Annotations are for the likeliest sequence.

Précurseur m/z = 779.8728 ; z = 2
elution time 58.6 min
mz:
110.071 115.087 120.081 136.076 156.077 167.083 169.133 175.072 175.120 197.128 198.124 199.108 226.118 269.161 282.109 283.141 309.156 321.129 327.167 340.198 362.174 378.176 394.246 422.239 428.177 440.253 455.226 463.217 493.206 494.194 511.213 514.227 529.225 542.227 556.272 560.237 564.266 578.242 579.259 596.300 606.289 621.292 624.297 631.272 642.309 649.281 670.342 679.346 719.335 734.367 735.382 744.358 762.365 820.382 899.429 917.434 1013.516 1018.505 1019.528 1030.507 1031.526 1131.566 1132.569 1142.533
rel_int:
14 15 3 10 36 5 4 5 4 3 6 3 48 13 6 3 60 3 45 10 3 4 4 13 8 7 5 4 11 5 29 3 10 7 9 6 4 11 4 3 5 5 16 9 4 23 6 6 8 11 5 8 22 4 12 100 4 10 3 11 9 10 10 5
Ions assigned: y1 = 156.077, y2 = 269.161, y3 = 340.198, y4 = 455.226, y5 = 556.272, y6 = 719.335, y7 = 820.382, y8 = 917.434, y10 = 1131.566, b4 = 428.177, b5 = 529.225, b6 = 642.309, y8-H2O = 899.429, b3-H2O = 282.109, b5-H2O = 511.213, b6-H2O = 624.297, a2 = 175.072, int. PQ-CO = 198.124, int. PT = 199.108, int. PQ = 226.118, int. PQT-H2O = 309.156, int. PQT = 327.167, int. PQTI = 440.253, int. PTYT = 463.217, int. PTYTD = 578.242, int. PTYTDA = 649.281, imm H = 110.071, imm Y = 136.076, y10 iso1 = 1132.569
Leading candidate: DSPQTIPTYTDALH
Match confidence: 0.99
PTMs: none
Mass error: -0.0 ppm
Share of listed intensity explained: 70%
Backbone bonds with an ion: 10 of 13
Protein: Caspase-14 (CASP14, P31944)
Position in protein: 154-167
Organism: Homo sapiens
Precursor neutral mass: 1557.731 Da

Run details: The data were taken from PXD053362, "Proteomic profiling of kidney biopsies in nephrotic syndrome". In terms of species, the sample is from Homo sapiens. The sample: material: laser-microdissected kidney biopsy tissue (FFPE); clinical group: idiopathic nephrotic syndrome. enzyme=trypsin. Mass spectrometer: Orbitrap Exploris 480. Fragmentation method: HCD.